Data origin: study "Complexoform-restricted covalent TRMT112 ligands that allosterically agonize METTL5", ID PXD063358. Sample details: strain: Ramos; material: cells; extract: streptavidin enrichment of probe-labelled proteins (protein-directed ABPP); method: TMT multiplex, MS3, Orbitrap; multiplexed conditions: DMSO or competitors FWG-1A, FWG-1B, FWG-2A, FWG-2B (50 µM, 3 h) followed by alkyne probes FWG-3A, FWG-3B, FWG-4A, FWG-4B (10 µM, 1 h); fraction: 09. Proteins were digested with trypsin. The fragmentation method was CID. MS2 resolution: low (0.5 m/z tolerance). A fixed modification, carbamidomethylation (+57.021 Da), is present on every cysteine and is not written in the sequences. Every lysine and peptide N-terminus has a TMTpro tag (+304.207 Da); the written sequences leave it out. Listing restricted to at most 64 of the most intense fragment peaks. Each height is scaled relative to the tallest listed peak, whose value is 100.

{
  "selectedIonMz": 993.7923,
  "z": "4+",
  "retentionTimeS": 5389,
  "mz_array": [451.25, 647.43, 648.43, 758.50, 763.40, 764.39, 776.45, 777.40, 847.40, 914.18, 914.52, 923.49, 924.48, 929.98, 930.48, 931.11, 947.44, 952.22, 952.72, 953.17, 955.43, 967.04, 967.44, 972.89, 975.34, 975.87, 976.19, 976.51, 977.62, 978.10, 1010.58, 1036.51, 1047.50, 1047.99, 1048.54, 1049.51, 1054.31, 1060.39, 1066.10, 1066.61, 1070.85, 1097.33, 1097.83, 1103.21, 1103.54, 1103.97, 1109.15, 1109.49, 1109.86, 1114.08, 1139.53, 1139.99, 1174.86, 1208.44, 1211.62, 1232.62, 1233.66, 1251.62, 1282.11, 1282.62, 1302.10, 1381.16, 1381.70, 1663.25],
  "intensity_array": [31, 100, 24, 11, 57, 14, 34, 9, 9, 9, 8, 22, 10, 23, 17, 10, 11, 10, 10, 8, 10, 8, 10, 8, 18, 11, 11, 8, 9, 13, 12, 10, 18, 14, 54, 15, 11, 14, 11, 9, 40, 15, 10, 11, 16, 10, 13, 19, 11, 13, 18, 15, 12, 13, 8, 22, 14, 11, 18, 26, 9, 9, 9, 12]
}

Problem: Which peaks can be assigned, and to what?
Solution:
y(1)	451.25
y(3)	647.43
y(3) M+1	648.43
b(5)	763.40
b(5) M+1	764.39
y(4)	776.45
y(4) M+1	777.40
y(5)	923.49
y(5) M+1	924.48
b(13)^2 or y(14)^2	929.98
b(7)	947.44
y(6)	1010.58
b(8)	1048.54
b(8) M+1	1049.51
y(25)^3	1070.85
b(17)^2	1114.08
y(8)	1211.62
b(10)	1232.62
b(10) M+1	1233.66
b(19)^2	1251.62
y(9)	1282.62
b(20)^2	1302.10
b(22)^2	1381.16
b(27)^2	1663.25

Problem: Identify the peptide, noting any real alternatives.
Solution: GSVSQPSTPSPPKPTGIFQTSANSSFEPVK
Probability correct: 99%
Alternatives: none in contention

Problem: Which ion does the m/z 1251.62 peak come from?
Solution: Ion b(19)^2 is the peak at m/z 1251.62: the first 19 residues (GSVSQPSTPSPPKPTGIFQ), charge 2+.